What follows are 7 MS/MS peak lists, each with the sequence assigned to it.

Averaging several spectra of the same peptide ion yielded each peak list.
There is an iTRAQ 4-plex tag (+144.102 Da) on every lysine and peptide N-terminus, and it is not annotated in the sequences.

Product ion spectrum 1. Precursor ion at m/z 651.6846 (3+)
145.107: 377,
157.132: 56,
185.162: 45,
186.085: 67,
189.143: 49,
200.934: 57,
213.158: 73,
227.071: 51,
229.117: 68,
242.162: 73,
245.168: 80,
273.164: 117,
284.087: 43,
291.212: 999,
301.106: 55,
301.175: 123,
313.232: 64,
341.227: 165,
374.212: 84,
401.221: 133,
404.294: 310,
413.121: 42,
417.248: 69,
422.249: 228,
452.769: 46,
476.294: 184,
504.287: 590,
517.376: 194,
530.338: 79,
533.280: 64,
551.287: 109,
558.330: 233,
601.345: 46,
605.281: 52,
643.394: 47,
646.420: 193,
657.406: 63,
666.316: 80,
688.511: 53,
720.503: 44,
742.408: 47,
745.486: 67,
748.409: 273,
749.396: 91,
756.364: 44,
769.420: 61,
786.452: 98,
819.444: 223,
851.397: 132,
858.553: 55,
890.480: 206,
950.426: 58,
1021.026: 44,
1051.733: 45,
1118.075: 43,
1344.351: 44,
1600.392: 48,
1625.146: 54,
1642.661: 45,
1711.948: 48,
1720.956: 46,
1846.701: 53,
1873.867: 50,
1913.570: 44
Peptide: PVYPFAAIVGQDEMK
Conf.: firm
Order not fixed by the main ion series: I8-V9, G10-Q11
Peak identities: y1 (291.212), y2 (422.249), y3 (551.287), y4 (666.316), y6 (851.397), b1 (242.162), b2 (341.227), b3 (504.287), b4 (601.345), b5 (748.409), b6 (819.444), b7 (890.480), y3-H2O (533.280), a2 (313.232), a3 (476.294), int. IV-CO (185.162), int. GQ (186.085), int. IV (213.158), int. GQD (301.106), intact tag (145.107)

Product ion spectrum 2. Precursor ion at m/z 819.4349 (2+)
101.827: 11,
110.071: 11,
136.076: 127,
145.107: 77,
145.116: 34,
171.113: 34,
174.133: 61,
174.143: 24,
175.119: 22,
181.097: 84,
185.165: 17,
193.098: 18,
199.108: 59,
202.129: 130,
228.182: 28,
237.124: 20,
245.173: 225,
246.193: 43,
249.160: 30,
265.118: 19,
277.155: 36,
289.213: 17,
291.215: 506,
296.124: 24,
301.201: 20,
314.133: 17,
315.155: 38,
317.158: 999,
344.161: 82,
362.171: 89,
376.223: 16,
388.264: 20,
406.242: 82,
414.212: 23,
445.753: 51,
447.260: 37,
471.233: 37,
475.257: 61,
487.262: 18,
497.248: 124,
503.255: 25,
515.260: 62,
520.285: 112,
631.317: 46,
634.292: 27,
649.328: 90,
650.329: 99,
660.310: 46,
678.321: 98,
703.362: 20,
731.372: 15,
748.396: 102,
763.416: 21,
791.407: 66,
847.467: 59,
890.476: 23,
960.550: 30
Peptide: GDPTYLVVENDK
Conf.: firm
Order not fixed by the main ion series: none
Peak identities: y1 (291.215), y2 (406.242), y3 (520.285), y4 (649.328), y5 (748.396), y6 (847.467), y7 (960.550), b1 (202.129), b2 (317.158), b3 (414.212), b4 (515.260), b5 (678.321), b6 (791.407), b7 (890.476), y3-NH3 (503.255), y4-H2O (631.317), y5-NH3 (731.372), b4-H2O (497.248), b5-H2O (660.310), a4 (487.262), a5 (650.329), a6 (763.416), int. PT-CO (171.113), int. PT-H2O (181.097), int. PT (199.108), int. TY-CO (237.124), int. YL-CO (249.160), int. TY (265.118), int. YL (277.155), int. DPT-H2O (296.124), int. DPT (314.133), int. PTY-H2O (344.161), int. PTY (362.171), int. YLV (376.223), int. PTYL (475.257), imm. Y (136.076), intact tag (145.107)

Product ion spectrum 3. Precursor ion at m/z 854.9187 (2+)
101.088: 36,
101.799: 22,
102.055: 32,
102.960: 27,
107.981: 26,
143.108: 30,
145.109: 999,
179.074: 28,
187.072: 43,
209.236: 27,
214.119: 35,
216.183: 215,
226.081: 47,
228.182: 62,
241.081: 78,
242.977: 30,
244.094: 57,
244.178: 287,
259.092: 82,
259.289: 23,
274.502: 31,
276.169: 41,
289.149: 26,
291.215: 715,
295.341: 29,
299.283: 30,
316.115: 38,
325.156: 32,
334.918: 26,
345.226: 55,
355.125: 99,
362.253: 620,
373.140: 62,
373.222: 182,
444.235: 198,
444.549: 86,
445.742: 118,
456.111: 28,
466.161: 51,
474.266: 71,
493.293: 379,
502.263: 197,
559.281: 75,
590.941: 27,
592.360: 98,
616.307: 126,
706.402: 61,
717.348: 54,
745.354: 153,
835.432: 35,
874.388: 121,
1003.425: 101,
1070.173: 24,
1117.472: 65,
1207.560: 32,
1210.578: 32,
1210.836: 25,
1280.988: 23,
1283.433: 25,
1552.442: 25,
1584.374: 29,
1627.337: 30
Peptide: VEEGGEEENVMAK
Conf.: firm
Order not fixed by the main ion series: none
Peak identities: y1 (291.215), y2 (362.253), y3 (493.293), y4 (592.360), y5 (706.402), y6 (835.432), y10 (1207.560), b1 (244.178), b2 (373.222), b3 (502.263), b4 (559.281), b5 (616.307), b6 (745.354), b7 (874.388), b8 (1003.425), b9 (1117.472), a1 (216.183), a2 (345.226), a3 (474.266), a6 (717.348), int. EG (187.072), int. NV (214.119), int. EN-H2O (226.081), int. EE-H2O (241.081), int. EN (244.094), int. EE (259.092), int. EEG (316.115), int. EEN-H2O (355.125), int. EEN (373.140), imm. E (102.055), intact tag (145.109)

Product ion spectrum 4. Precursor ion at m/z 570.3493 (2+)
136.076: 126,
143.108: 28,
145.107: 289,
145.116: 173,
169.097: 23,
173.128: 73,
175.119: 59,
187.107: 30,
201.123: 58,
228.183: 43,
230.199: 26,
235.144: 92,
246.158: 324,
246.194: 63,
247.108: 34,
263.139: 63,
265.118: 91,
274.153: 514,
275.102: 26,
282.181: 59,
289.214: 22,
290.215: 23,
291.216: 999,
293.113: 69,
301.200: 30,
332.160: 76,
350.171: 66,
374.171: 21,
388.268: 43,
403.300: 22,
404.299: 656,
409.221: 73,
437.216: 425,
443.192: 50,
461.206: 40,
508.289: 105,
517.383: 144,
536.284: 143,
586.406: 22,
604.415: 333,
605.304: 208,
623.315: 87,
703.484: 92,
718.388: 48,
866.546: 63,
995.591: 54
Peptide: EYVSLLK
Conf.: firm
Order not fixed by the main ion series: none
Peak identities: y1 (291.216), y2 (404.299), y3 (517.383), y4 (604.415), y5 (703.484), y6 (866.546), b1 (274.153), b2 (437.216), b3 (536.284), b4 (623.315), y4-H2O (586.406), b4-H2O (605.304), b5-H2O (718.388), a1 (246.158), a2 (409.221), a3 (508.289), int. VS-H2O (169.097), int. SL-CO (173.128), int. VS (187.107), int. SL (201.123), int. YV-CO (235.144), int. YV (263.139), int. YVS-H2O (332.160), int. YVS (350.171), imm. Y (136.076), intact tag (145.107)

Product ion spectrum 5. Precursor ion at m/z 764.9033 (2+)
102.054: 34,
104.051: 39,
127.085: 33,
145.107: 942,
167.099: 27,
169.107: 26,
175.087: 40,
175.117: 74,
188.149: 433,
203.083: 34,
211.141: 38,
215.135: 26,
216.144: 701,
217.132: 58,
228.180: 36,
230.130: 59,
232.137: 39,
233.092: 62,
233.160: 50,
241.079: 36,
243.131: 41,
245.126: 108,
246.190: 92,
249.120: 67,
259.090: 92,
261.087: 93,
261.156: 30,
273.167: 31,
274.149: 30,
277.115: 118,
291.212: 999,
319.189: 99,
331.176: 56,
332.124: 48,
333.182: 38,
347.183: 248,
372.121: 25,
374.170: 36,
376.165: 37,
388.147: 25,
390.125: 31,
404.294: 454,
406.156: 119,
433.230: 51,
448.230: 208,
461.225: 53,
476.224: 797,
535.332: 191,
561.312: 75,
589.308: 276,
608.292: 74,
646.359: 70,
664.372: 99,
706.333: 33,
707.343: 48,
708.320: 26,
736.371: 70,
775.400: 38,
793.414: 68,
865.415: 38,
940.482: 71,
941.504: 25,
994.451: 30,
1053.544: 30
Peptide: AMELFEEMLK
Conf.: firm
Order not fixed by the main ion series: none
Peak identities: y1 (291.212), y2 (404.294), y3 (535.332), y4 (664.372), y5 (793.414), y6 (940.482), b1 (216.144), b2 (347.183), b3 (476.224), b4 (589.308), b5 (736.371), b6 (865.415), b7 (994.451), y4-H2O (646.359), y5-H2O (775.400), a1 (188.149), a2 (319.189), a3 (448.230), a4 (561.312), int. EL-CO (215.135), int. ML-CO (217.132), int. ME-CO (233.092), int. LF-CO (233.160), int. EE-H2O (241.079), int. EL (243.131), int. ML (245.126), int. FE-CO (249.120), int. EE (259.090), int. ME (261.087), int. LF (261.156), int. FE (277.115), int. EEM-H2O (372.121), int. MEL (374.170), int. FEE-H2O (388.147), int. EEM (390.125), int. FEE (406.156), imm. E (102.054), imm. M (104.051), intact tag (145.107)

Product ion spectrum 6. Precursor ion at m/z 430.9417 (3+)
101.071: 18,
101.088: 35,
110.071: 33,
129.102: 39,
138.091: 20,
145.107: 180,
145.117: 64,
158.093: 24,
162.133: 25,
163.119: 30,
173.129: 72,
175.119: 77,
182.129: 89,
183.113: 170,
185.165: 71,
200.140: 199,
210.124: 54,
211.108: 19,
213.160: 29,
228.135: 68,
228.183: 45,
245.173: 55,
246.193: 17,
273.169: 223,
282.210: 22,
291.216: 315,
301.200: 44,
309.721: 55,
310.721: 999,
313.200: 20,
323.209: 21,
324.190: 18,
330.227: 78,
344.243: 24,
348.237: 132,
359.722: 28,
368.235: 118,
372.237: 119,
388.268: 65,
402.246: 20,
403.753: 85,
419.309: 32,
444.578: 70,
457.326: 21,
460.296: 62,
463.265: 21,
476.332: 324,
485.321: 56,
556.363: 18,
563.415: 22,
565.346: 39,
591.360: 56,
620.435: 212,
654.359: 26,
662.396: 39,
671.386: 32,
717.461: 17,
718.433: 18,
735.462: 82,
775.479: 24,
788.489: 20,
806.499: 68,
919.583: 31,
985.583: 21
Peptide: QVLAN[Deamidated]GKK
Conf.: firm
Order not fixed by the main ion series: none
Peak identities: y1 (291.216), y2 (563.415), y2 2+ (282.210), y3 (620.435), y3 2+ (310.721), y4 (735.462), y4 2+ (368.235), y5 (806.499), y5 2+ (403.753), y6 (919.583), y6 2+ (460.296), b1 (273.169), b2 (372.237), b3 (485.321), b4 (556.363), b5 (671.386), y4-H2O (717.461), y4-NH3 (718.433), y4-NH3 2+ (359.722), b5-NH3 (654.359), a1 (245.173), a2 (344.243), a3 (457.326), int. VL-CO (185.165), int. VL (213.160), int. GK (330.227), imm. Q (101.071), intact tag (145.107)

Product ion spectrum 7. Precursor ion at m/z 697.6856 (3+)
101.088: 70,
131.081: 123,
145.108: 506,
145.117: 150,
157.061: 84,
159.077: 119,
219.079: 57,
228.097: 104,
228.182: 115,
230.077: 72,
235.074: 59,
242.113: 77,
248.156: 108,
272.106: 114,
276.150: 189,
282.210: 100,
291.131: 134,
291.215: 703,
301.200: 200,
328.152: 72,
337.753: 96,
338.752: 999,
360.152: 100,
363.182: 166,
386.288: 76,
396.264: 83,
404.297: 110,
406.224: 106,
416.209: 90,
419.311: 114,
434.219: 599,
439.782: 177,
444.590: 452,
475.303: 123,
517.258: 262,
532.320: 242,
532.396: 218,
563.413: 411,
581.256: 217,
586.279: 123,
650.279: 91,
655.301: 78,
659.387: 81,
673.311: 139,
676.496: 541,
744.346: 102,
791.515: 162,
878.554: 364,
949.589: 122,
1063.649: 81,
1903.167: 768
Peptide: MSAM[Oxidation]SSASDNASDLKK
Conf.: firm
Order not fixed by the main ion series: S5-D9
Peak identities: y1 (291.215), y2 (563.413), y2 2+ (282.210), y3 (676.496), y3 2+ (338.752), y4 2+ (396.264), y5 (878.554), y5 2+ (439.782), y6 (949.589), y6 2+ (475.303), y7 2+ (532.320), b1 (276.150), b2 (363.182), b3 (434.219), b4 (581.256), b3-H2O (416.209), b4-CH4SO (517.258), b5-H2O (650.279), a1 (248.156), a3 (406.224), int. SA-CO (131.081), int. SA (159.077), int. AM[Oxidation] (219.079), int. DN (230.077), int. M[Oxidation]S (235.074), int. LK (386.288), intact tag (145.108)

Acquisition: Derived from Arabidopsis thaliana. Acquired with HCD fragmentation.